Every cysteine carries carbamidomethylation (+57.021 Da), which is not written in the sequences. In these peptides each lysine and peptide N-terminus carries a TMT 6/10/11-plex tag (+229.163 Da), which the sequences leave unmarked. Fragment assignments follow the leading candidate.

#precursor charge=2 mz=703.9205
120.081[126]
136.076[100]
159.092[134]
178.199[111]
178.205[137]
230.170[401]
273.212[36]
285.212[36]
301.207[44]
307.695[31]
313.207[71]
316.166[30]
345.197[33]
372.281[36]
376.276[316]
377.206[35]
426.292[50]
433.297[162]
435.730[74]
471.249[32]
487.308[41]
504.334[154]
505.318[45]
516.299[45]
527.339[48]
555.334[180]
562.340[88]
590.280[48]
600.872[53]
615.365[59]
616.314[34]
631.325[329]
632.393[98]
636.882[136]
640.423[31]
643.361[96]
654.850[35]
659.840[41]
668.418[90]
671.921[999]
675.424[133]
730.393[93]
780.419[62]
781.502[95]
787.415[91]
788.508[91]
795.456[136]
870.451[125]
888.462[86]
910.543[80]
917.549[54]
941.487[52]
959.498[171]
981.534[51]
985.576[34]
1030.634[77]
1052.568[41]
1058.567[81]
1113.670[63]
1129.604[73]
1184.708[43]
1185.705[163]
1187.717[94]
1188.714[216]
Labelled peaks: y1 +K at 376.276; y2 +G at 433.297; y3 +E at 562.340; y4 +L at 675.424; y5 +I at 788.508; y6 +E at 917.549; y7 +L at 1030.634; b1 +M[Oxidation] at 377.206; b2-CH4SO at 426.292; b3-CH4SO at 555.334; b4-CH4SO at 668.418; b5-CH4SO at 781.502; b6-CH4SO at 910.543; precursor-CH4SO++ at 671.921; intact tag at 230.170
Interpretation: M[Oxidation]LEILEGK
Chance of being right: 0.90
Formula: C57[13C]8H113N11[15N]2O18S | Error: +0.6 ppm | Intensity explained: 42% | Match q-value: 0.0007 | Protein's organism: Mus musculus | Measured neutral mass: 1405.826 Da

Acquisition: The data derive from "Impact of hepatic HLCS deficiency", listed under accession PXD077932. In terms of species, the sample is from Mus musculus. Conditions of this sample: run type: fraction series; material: liver; genotype: Hlcs floxed; time: 24 h fasted; tmt mix: eGFP-injected control and iCre-injected Hlcs liver knockout; fraction: 5. Cleavage enzyme: trypsin. The mass spectrometer used was Orbitrap Fusion Lumos, with HCD as the fragmentation method.